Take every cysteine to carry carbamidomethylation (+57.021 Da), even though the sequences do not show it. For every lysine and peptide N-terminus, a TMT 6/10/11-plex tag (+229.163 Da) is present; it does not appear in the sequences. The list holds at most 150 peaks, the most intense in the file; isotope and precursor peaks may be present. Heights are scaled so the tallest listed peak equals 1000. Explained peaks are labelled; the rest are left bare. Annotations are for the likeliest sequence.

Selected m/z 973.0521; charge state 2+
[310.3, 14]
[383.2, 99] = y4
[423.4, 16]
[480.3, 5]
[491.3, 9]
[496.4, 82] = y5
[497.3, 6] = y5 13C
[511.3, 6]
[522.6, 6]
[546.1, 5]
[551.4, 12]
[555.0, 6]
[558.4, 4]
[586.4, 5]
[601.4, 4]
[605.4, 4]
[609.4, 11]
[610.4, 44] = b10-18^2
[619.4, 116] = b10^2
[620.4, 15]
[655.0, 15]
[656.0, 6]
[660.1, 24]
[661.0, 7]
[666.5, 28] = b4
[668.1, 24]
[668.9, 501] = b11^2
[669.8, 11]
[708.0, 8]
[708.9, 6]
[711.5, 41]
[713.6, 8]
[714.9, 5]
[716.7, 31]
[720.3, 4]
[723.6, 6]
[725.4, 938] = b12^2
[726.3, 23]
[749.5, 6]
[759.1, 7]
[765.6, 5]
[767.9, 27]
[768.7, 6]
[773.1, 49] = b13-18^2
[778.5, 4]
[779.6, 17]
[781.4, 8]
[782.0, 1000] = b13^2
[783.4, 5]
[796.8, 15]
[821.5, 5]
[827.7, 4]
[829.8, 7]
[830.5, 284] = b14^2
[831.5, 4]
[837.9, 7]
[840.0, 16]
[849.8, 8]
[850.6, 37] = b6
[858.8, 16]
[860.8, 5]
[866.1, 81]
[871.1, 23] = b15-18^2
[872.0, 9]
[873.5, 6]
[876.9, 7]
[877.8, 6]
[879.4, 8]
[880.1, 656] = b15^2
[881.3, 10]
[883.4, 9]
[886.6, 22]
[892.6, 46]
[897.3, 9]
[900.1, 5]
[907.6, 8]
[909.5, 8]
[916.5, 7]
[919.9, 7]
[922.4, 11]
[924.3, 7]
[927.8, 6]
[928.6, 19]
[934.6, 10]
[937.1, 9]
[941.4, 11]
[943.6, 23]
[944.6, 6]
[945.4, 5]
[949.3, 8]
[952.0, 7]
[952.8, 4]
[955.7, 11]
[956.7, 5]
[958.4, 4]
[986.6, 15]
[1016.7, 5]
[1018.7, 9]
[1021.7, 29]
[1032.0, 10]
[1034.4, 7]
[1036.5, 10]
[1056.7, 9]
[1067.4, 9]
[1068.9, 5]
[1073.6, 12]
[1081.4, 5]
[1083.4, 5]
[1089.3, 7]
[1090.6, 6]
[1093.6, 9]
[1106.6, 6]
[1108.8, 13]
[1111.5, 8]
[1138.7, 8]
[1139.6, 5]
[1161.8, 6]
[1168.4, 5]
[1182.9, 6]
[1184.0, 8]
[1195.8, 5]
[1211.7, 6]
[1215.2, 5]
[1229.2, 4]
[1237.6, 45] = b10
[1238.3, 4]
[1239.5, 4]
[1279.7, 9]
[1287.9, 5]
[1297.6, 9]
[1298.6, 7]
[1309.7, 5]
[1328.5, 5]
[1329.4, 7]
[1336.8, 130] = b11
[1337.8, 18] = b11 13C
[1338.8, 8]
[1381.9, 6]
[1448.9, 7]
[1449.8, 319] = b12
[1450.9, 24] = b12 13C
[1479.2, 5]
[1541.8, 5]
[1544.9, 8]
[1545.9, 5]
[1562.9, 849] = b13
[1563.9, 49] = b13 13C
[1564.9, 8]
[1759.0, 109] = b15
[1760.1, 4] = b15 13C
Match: HIADLAGNSEVILPVPA (99%)
Precursor mass error: +0.7 ppm
Bonds covered: 8 of 16
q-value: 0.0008
From protein: Alpha-enolase (ENO1, P06733)
Residues: 133-149
Organism: Homo sapiens
Cleavage: one end was not made by the enzyme
Stretches of unproven order: H1-D4, L5-A6, G7-E10, P16-A17

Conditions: The sample originates from Homo sapiens. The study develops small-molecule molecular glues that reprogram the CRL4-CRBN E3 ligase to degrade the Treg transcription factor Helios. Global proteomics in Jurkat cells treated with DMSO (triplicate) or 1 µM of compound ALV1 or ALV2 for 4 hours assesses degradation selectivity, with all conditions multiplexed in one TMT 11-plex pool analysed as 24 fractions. The sample: run type: fraction series; strain: Jurkat; material: cells; health: T-cell acute lymphoblastic leukemia cell line; time: 4 hours; tmt channels: vehicle (DMSO) x3, ALV1 1 µM, ALV2 1 µM; fraction: 24. Proteins were cut into peptides with trypsin. Recorded with CID fragmentation (instrument: Orbitrap Fusion Lumos). Expect fragment mass errors of up to 0.5 m/z.